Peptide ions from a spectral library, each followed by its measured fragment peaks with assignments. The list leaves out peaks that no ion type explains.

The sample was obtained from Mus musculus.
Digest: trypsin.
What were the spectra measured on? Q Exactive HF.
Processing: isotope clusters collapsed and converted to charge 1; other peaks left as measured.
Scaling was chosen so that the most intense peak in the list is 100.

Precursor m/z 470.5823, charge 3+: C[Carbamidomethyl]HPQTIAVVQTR
(101.072,10)(imm. Q) (143.118,16)(internal AV-CO) (158.093,11)(y(1)-NH3)
(171.113,11)(internal AV) (175.119,40)(y(1)) (276.167,12)(y(2))
(298.097,45)(b(2)) (327.167,10)(internal PQT) (387.199,12)(y(3)-NH3)
(404.225,45)(y(3)) (503.294,84)(y(4)) (523.208,12)(b(4))
(602.361,34)(y(5)) (606.245,26)(b(5)-H2O) (624.255,48)(b(5))
(673.401,100)(y(6)) (808.376,20)(b(7))
Confidence in the match: near certain

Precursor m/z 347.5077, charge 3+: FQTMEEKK
(102.056,7)(imm. E) (104.053,8)(imm. M) (120.081,100)(imm. F)
(129.103,31)(y(1)-H2O) (130.087,8)(y(1)-NH3) (147.113,12)(y(1))
(275.208,9)(y(2)) (276.134,5)(b(2)) (377.182,4)(b(3))
(386.240,5)(y(3)-H2O) (404.251,4)(y(3)) (438.218,5)(y(7)-H2O++)
(515.283,8)(y(4)-H2O) (533.293,11)(y(4)) (664.333,7)(y(5))
(876.414,11)(y(7)-NH3)
Confidence in the match: near certain

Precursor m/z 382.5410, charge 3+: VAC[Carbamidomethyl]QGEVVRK
(101.071,12)(imm. Q) (102.055,13)(imm. E) (129.102,100)(y(1)-H2O)
(130.086,9)(y(1)-NH3) (133.043,29)(imm. C(cam)) (143.118,34)(a(2))
(171.113,22)(b(2)) (399.236,9)(y(7)-H2O++) (402.282,38)(y(3))
(488.256,35)(y(8)++) (501.351,18)(y(4)) (523.775,29)(y(9)++)
(687.414,97)(y(6)) (798.446,46)(y(7)-NH3) (815.473,47)(y(7))
Confidence in the match: near certain

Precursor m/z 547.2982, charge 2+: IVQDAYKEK
(101.072,11)(imm. Q) (129.103,26)(y(1)-H2O) (130.087,4)(y(1)-NH3)
(136.076,10)(imm. Y) (147.113,3)(y(1)) (185.165,100)(a(2))
(213.160,27)(b(2)) (228.135,2)(internal VQ) (244.093,2)(internal QD)
(258.145,4)(y(2)-H2O) (276.156,5)(y(2)) (292.166,7)(internal YK)
(315.131,4)(internal QDA) (404.251,10)(y(3)) (432.217,12)(y(7)-H2O++)
(441.223,4)(y(7)++) (478.195,2)(internal QDAY) (490.757,11)(y(8)++)
(567.315,12)(y(4)) (638.352,16)(y(5)) (753.379,36)(y(6))
(863.427,9)(y(7)-H2O) (864.411,62)(y(7)-NH3) (881.439,35)(y(7))
(980.506,11)(y(8))
Confidence in the match: near certain

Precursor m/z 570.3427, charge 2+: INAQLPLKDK
(129.103,61)(y(1)-H2O) (147.113,22)(y(1)) (200.103,11)(internal AQ)
(211.108,15)(b(2)-NH3) (228.135,81)(b(2)) (262.140,9)(y(2))
(299.172,48)(b(3)) (339.240,13)(internal PLK) (410.204,18)(b(4)-NH3)
(427.230,15)(b(4)) (456.779,12)(y(8)++) (513.802,15)(y(9)++)
(600.372,100)(y(5)) (713.456,48)(y(6)) (824.490,10)(y(7)-NH3)
(912.552,47)(y(8)) (1026.594,14)(y(9))
Confidence in the match: near certain

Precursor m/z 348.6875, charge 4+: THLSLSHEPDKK
(102.055,10)(imm. E) (110.072,94)(imm. H) (129.102,100)(y(1)-H2O)
(129.594,12)(y(2)-NH3++) (130.086,23)(y(1)-NH3) (147.113,44)(y(1))
(239.114,48)(b(2)) (275.208,30)(y(2)) (289.162,7)(y(10)++++)
(341.181,12)(internal PDK) (352.197,17)(b(3)) (354.141,18)(internal SHE)
(421.220,11)(b(4)-H2O) (439.230,12)(b(4)) (487.287,9)(y(4))
(598.318,8)(y(5)-H2O)
Confidence in the match: near certain